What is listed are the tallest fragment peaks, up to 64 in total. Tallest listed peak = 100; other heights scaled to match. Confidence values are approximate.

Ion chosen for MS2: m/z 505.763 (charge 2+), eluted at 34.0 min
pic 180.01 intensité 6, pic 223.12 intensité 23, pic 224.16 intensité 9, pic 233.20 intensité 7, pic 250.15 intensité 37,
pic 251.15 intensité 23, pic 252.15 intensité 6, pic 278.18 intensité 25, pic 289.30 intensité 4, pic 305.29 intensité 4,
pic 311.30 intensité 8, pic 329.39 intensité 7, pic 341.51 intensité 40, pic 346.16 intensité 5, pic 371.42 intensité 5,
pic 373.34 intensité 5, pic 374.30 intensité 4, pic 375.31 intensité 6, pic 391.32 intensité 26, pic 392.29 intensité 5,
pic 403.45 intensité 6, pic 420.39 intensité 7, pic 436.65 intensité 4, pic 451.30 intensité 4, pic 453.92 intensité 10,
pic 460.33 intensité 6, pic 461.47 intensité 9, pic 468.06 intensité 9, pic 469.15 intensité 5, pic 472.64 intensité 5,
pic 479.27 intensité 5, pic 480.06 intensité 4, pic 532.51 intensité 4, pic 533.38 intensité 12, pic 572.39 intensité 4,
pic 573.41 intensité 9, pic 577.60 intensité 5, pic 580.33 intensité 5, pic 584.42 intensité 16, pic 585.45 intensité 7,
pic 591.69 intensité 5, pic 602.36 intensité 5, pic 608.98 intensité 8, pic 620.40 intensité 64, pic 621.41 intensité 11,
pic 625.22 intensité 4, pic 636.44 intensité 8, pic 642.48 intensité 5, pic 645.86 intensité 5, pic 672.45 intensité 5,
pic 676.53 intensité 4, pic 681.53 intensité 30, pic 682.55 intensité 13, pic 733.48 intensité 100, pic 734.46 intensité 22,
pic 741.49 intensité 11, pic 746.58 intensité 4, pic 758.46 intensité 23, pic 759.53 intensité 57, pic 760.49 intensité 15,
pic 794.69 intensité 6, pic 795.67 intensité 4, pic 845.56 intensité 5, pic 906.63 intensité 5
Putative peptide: NYLSLDSAK
Estimated probability: 99%
Calculated monoisotopic mass: 1009.5080 Da
Explained intensity: 42%
Bonds covered: 5 of 8
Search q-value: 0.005
Source protein: Unconventional myosin-Ib (MYO1B, O43795)
Organism: Homo sapiens
Precursor neutral mass: 1009.511 Da
Specificity: one end was not made by the enzyme
Residues whose order the peaks leave open: N1-Y2, S7-K9
Annotated peaks:
733.48: y7
620.40: y6
250.15: a2
391.32: b3
278.18: b2
734.46: y7 M+1
533.38: y5
621.41: y6 M+1
573.41: b5-H2O
420.39: y4
460.33: b4-H2O
392.29: b3 M+1
602.36: y6-H2O
373.34: b3-H2O
305.29: y3

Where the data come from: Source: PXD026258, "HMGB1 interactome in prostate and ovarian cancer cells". The sample was prepared from Homo sapiens. Proteolysis: trypsin. Instrument and fragmentation method: LTQ Orbitrap Velos, CID. Expect fragment mass errors of up to 0.5 m/z.